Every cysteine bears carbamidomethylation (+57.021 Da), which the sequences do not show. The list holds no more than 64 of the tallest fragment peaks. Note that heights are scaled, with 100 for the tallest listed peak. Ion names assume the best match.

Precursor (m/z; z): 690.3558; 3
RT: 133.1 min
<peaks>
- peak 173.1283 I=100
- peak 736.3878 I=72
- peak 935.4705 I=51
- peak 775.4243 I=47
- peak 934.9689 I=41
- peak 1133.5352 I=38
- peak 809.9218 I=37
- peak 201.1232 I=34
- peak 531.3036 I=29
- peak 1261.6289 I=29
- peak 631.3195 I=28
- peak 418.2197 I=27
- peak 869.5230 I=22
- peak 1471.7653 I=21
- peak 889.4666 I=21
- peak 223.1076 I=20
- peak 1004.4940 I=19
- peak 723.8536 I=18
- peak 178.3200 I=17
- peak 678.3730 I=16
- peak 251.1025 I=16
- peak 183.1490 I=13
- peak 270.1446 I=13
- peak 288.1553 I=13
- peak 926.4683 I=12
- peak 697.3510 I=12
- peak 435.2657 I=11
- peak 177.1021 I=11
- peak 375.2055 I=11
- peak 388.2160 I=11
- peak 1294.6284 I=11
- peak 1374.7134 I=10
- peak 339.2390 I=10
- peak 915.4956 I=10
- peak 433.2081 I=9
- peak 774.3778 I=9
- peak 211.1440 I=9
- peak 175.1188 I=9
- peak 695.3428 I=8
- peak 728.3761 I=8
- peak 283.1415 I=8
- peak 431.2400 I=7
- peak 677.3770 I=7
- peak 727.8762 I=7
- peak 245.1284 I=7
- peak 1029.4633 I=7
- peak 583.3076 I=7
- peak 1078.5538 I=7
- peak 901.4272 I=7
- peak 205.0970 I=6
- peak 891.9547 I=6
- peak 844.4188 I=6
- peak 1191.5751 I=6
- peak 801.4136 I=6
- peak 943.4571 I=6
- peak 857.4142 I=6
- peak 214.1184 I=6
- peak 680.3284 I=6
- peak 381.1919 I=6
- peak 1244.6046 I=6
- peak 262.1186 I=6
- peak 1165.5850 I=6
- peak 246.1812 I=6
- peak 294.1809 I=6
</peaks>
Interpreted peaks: 175.12 y1 +R, 418.22 y3 +GW, 531.30 y4 +L, 678.37 y5 +F, 775.42 y6 +P, 388.22 y6^2+, 889.47 y7 +N, 1004.49 y8 +D, 1133.54 y9 +E, 1261.63 y10 +K, 631.32 y10^2+, 1374.71 y11 +I, 1471.77 y12 +P, 736.39 y12^2+, 809.92 y13^2+ +F, 934.97 y15^2+ +SY, 201.12 b2 +SL, 288.16 b3 +S, 695.34 b6 +YFP, 1294.63 b11, 1244.60 y10-NH3, 727.88 y12-NH3^2+, 801.41 y13-NH3^2+, 270.14 b3-H2O, 433.21 b4-H2O, 173.13 a2, 183.15 internal-PI-CO, 211.14 internal-PI, 223.11 internal-SY-CO, 245.13 internal-FP, 251.10 internal-SY, 339.24 internal-PIK, 583.31 internal-PIKED, 697.35 internal-PIKEDN, 728.38 y12-NH3^2+ iso1, 935.47 y15^2+ iso1
Best hit: SLSYFPIKEDNPFLGWR
Match confidence: 99%
PTMs: none | Molecular formula: C99H141N23O26 | Share of listed intensity explained: 77% | Backbone bonds with an ion: 14 of 16 | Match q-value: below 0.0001 | Residues the ladder does not order: S1-L2, G15-W16

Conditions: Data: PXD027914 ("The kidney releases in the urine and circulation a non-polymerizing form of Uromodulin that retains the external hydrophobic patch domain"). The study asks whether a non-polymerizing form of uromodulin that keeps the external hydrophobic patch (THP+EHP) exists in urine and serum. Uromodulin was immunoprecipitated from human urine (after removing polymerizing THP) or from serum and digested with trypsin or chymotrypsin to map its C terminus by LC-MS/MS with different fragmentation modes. Sample conditions: organism: Homo sapiens; method: Orbitrap Fusion Lumos, trypsin digest, EThcD. Protein cleavage by trypsin. The method of fragmentation was HCD.